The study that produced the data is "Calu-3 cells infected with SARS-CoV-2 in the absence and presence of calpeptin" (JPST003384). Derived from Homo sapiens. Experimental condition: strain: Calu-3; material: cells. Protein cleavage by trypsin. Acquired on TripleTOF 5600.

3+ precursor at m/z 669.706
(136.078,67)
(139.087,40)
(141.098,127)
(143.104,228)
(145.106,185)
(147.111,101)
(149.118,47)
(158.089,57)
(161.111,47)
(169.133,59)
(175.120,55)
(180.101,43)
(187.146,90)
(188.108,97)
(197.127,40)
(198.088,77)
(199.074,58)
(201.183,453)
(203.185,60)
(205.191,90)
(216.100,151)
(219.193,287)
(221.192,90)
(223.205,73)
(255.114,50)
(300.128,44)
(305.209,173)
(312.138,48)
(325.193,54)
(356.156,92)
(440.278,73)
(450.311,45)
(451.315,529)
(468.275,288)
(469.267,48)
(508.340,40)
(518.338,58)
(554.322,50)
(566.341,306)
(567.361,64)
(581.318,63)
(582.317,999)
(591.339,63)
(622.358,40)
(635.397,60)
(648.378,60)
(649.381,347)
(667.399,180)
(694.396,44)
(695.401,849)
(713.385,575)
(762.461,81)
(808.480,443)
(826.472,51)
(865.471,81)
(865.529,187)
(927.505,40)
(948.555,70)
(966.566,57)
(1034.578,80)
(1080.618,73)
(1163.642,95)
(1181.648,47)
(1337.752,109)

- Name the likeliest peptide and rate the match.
  1) (+304.21)-YNILGTNTIM(+15.99)DK(+304.21) 99%

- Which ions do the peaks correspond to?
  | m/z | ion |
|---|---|
| 451.315 | y1 |
| 566.341 | y2 |
| 713.385 | y3 |
| 826.472 | y4 |
| 927.505 | y5 |
| 468.275 | b1 |
| 582.317 | b2 |
| 695.401 | b3 |
| 808.480 | b4 |
| 966.566 | b6 |
| 1080.618 | b7 |
| 1181.648 | b8 |
| 649.381 | y3-CH4SO |
| 762.461 | y4-CH4SO |
| 948.555 | b6-H2O |
| 1163.642 | b8-H2O |
| 440.278 | a1 |
| 554.322 | a2 |
| 667.399 | a3 |
| 198.088 | TN-H2O internal |
| 216.100 | TN internal |
| 136.078 | imm Y |